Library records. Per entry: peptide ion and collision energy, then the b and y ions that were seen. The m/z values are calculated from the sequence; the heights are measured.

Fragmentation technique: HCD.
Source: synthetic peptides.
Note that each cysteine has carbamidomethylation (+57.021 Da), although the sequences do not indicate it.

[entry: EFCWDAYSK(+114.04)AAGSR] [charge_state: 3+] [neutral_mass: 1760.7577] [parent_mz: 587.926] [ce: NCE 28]
       m/e       Int.        ion
   175.119          8         y1
   262.151          7         y2
   277.118         10         b2
   319.172         54         y3
   352.196         31       y6++
   390.210         80         y4
   395.712         50       y7++
   437.149          9         b3
   461.247        100         y5
   477.244         35       y8++
   512.762         23       y9++
   570.276         37      y10++
   663.315         59      y11++
   703.385         20         y6
   743.331         47      y12++
   790.417         61         y7
   809.292          5         b6
   816.865          3      y13++
   953.480         19         y8
  1024.517         15         y9
  1139.544         18        y10
//

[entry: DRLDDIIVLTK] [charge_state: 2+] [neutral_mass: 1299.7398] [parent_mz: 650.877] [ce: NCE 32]
       m/e       Int.        ion
   147.113         50         y1
   248.160        100         y2
   272.135          4         b2
   361.245         46         y3
   364.682          3       b6++
   385.219          2         b3
   421.224         17       b7++
   460.313         17         y4
   470.759         14       b8++
   500.246         15         b4
   527.301          2       b9++
   573.397          3         y5
   577.824          6      b10++
   593.364         27      y10++
   615.273         38         b5
   686.481          6         y6
   728.357         49         b6
   801.508          3         y7
   841.441         74         b7
   916.535          2         y8
   940.510         69         b8
  1029.619          2         y9
  1053.594         31         b9
  1154.642          8        b10
//

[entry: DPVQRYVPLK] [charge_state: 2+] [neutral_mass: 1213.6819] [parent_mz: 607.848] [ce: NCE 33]
       m/e       Int.        ion
   147.113         82         y1
   213.087         13         b2
   260.197         21         y2
   312.155          8         b3
   357.250         77         y3
   380.193         10       b6++
   429.727         16       b7++
   456.318          2         y4
   478.253         11       b8++
   501.808          4       y8++
   550.335        100       y9++
   596.315          5         b5
   759.378         13         b6
   775.482          3         y6
   858.447         44         b7
   903.541          8         y7
  1002.609          4         y8
  1068.584         10         b9
//